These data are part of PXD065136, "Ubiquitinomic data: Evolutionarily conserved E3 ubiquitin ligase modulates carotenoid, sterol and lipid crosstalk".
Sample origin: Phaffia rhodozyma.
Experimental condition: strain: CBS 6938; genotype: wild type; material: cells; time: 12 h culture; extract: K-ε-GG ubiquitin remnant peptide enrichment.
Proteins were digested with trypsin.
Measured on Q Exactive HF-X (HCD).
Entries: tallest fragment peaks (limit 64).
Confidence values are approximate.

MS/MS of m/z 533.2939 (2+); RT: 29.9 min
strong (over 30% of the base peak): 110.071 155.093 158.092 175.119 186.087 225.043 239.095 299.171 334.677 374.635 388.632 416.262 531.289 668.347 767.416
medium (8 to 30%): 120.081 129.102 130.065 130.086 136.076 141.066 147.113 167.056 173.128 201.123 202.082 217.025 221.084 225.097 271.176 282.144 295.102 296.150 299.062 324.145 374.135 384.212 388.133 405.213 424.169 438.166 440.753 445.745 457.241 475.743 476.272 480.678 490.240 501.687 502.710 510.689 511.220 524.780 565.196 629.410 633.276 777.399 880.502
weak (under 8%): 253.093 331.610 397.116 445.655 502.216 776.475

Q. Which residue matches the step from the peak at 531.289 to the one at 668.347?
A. Delta = 137.058; match: histidine (H) (residue mass 137.059).

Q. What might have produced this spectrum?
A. NALVHDGLAR, probability 0.99

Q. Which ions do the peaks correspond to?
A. 668.35 y6, 767.42 y7, 299.17 b3, 334.68 y6(2+), 186.09 b2, 416.26 y4, 531.29 y5, 158.09 a2, 110.07 immonium H, 175.12 y1, 880.50 y8, 440.75 y8(2+), 384.21 y7(2+), 225.10 internal-HD-CO, 271.18 a3, 524.78 prec-NH3(2+), 282.14 b3-NH3, 476.27 y9(2+), 253.09 internal-HD

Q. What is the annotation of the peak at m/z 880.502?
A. m/z 880.502 corresponds to y8, i.e. the last 8 residues (LVHDGLAR), charge 1+.

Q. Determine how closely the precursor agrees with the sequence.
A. Error in ppm: +0.5 (calculated m/z 533.2936).

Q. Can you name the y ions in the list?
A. y1, y4, y5, y6, y7, y8 and y9.